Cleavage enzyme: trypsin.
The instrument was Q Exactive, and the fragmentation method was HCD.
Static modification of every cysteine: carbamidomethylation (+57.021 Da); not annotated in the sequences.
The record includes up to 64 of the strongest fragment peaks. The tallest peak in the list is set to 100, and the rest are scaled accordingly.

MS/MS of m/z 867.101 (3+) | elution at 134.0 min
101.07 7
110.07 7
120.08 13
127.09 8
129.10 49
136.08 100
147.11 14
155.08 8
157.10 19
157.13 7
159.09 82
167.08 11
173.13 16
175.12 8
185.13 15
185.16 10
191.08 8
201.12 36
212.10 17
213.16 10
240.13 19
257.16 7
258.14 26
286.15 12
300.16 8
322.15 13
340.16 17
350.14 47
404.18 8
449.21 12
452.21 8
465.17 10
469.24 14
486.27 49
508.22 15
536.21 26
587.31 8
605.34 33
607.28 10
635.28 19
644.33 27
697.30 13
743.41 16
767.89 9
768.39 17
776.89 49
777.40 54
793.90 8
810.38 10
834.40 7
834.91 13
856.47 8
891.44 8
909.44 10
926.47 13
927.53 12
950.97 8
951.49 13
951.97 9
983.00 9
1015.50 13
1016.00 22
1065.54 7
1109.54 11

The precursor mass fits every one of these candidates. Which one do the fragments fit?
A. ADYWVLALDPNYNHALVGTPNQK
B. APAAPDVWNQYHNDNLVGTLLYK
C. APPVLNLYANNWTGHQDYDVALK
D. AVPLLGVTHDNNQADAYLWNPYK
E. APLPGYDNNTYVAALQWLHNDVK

The answer is A. Looking at matched b and y ions, we get 14 for A, 2 for B, 2 for C, 1 for D and 1 for E.

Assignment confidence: 99%
Assignments: 101.07 [immonium Q], 110.07 [immonium H], 129.10 [y1-H2O], 136.08 [immonium Y], 147.11 [y1], 157.10 [VG internal], 157.13 [LA-CO internal], 159.09 [immonium W], 185.13 [LA internal], 185.16 [VL-CO internal], 212.10 [PN internal], 213.16 [VL internal], 257.16 [y2-H2O], 258.14 [y2-NH3], 286.15 [WV internal], 300.16 [ALD internal], 340.16 [PNQ internal], 350.14 [b3], 465.17 [DYW internal], 469.24 [y4-NH3], 486.27 [y4], 508.22 [a4], 536.21 [b4], 587.31 [y5], 607.28 [a5], 635.28 [b5], 644.33 [y6], 697.30 [PNYNHA internal], 743.41 [y7], 767.89 [y14-H2O^2], 768.39 [y14-NH3^2], 776.89 [y14^2], 777.40 [y14^2+i], 834.40 [y15^2], 856.47 [y8], 926.47 [y17^2], 927.53 [y9], 983.00 [y18^2]